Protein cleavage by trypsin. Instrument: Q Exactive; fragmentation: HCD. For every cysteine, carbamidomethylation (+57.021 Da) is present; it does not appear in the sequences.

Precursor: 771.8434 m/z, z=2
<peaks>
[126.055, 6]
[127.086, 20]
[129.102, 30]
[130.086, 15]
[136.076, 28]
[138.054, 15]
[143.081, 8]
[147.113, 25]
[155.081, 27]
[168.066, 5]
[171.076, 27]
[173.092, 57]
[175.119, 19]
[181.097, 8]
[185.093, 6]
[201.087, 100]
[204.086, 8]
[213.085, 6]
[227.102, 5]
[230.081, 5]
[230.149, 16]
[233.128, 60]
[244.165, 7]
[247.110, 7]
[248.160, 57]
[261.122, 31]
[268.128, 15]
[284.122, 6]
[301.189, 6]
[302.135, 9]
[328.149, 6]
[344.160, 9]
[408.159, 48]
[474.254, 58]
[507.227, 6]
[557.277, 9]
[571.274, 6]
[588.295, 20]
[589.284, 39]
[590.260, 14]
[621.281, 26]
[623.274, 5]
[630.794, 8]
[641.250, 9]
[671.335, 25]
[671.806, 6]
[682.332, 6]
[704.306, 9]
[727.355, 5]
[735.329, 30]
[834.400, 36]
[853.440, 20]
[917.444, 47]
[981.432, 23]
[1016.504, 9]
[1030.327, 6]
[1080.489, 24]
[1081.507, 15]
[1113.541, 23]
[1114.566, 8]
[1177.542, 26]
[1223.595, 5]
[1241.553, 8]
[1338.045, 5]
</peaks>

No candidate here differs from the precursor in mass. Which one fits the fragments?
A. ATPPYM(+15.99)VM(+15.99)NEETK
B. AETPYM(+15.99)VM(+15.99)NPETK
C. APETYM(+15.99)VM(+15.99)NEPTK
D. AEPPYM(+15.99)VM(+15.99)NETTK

B.

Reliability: firm
Assignments:
mz,ion
201.09,b2+
233.13,internal PY-CO
474.25,y4+
248.16,y2+
173.09,a2+
408.16,internal PYM(+15.99)
917.44,y8-CH4SO+
589.28,y10-CH4SO++
834.40,y7+
261.12,internal PY
735.33,y6+
129.10,y1-H2O+
136.08,imm. Y
621.28,y10++
671.34,y6-CH4SO+
147.11,y1+
981.43,y8+
588.30,y5+
230.15,y2-H2O+
130.09,y1-NH3+
302.14,b3+
1241.55,y10+
247.11,internal M(+15.99)V
328.15,internal ETP
507.23,internal PYM(+15.99)V
571.27,y5-NH3+
671.81,y11++
284.12,b3-H2O+
227.10,internal PE